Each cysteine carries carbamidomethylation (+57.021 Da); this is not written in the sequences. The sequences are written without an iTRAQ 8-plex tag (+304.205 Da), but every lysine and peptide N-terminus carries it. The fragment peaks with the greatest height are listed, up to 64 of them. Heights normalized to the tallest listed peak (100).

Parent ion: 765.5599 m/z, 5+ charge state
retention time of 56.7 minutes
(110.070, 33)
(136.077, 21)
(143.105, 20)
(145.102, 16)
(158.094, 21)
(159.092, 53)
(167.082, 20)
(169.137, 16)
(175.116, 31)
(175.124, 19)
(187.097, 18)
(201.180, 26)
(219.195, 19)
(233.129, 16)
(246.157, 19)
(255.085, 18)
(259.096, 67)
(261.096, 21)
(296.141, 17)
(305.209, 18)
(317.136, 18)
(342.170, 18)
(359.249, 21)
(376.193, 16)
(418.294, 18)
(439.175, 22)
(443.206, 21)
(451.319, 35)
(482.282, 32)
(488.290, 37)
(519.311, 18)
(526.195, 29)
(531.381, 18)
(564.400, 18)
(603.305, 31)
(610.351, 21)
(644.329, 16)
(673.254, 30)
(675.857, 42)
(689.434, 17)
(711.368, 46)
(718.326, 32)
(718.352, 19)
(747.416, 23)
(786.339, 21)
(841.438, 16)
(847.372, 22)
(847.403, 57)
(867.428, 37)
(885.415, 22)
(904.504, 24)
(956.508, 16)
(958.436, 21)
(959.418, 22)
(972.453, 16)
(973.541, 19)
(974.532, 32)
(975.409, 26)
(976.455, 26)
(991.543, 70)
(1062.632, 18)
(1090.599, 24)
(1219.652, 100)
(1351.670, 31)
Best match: RVETNSVEMAMEWLFSHADDPVQEDDELAR (probable, 90%)
Elemental formula: C156[13C]7H251N44[15N]O57S2; Intensity explained: 39%; Backbone bonds with an ion: 13 of 29
Peaks accounted for: 110.070 is immonium H, 158.094 is y1-NH3, 159.092 is immonium W, 175.116 is y1, 246.157 is y2, 305.209 is cleaved tag, 488.290 is y4, 603.305 is y5, 675.857 is b9++, 689.434 is b3, 711.368 is b10++, 718.326 is y6, 847.372 is y7, 904.504 is b5, 973.541 is b6-H2O, 974.532 is b6-NH3, 991.543 is b6, 1090.599 is b7, 1219.652 is b8

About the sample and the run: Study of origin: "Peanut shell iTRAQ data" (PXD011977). The biological source of the sample is Arachis hypogaea. Sample conditions: run type: fraction series; material: shell; extract: high-pH reversed-phase peptide fraction; itraq channels: mixed treatment conditions. Proteolysis was carried out with trypsin. MS/MS acquired on TripleTOF 5600.